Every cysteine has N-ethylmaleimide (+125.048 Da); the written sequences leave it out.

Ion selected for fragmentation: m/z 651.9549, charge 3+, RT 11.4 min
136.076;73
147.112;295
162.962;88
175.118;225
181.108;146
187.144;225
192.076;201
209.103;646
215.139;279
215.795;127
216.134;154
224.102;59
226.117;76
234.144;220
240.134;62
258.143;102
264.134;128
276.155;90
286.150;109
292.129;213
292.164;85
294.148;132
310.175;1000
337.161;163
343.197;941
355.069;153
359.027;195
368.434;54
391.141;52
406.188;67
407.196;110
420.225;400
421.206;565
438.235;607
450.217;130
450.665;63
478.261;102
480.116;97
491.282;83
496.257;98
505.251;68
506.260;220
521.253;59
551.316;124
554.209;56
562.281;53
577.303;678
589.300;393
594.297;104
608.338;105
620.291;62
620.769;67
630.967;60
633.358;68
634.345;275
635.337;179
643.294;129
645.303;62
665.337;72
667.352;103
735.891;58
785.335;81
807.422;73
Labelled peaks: no ion series assigned
Top hit: unidentified

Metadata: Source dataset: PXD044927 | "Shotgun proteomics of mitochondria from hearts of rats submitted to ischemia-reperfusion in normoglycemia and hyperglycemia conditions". The specimen is from Rattus norvegicus. Conditions of this sample: material: cardiac mitochondria; treatment: ex vivo ischemia-reperfusion; medium: hyperglycemic Krebs-Henseleit buffer. Peptides were generated by digestion with trypsin. The peptides were measured on Q Exactive HF.